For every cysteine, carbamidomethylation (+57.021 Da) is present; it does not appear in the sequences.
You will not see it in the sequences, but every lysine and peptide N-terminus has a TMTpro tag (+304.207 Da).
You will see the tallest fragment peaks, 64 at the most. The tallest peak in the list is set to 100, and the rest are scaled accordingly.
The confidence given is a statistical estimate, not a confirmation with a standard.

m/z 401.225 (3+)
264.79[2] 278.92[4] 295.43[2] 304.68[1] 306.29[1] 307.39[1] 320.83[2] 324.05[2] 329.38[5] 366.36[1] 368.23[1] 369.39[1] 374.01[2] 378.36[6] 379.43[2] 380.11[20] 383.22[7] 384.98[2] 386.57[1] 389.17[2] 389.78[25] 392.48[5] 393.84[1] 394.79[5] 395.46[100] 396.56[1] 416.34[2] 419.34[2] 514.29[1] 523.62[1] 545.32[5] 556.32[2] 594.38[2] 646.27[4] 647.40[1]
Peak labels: [(395.46, "p-H2O³⁺"), (329.38, "b3²⁺"), (545.32, "y4"), (392.48, "y6²⁺"), (278.92, "b2²⁺"), (646.27, "y5"), (419.34, "b1"), (416.34, "y3"), (647.40, "y5 13C")]
Rank 1: NHTELQR
Chance of being right: 0.95
Modifications: only the fixed ones; Chemical formula: C44[13C]7H85N15[15N]2O16; Monoisotopic mass: 1200.6536 Da; Bond coverage: 4 of 6; Protein match: Tonsoku-like protein (TONSL, Q96HA7); Species: Homo sapiens; Neutral mass: 1200.653 Da

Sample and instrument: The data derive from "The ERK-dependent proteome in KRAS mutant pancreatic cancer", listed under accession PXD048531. Organism of origin: Homo sapiens. Urea lysis, reduction/alkylation, LysC/trypsin digestion, TMTpro 16-plex labelling, high-pH RP fractionation (24 proteome fractions; Fe-NTA then TiO2 phosphoenrichment), nanoLC C18 120 min on Orbitrap Fusion Lumos, SPS-MS3 for proteome, HCD MS2 for phosphoproteome. Conditions of this sample: material: cultured cells; health: pancreatic ductal adenocarcinoma (KRAS mutant); extract: total peptides (global proteome); multiplexed conditions: SCH772984 1 uM vs vehicle (DMSO), 1 h and 24 h; fraction: 8. Protein cleavage by trypsin. Data were collected with CID fragmentation on Orbitrap Fusion Lumos. Low-resolution MS/MS; allow 0.5 m/z on fragment masses.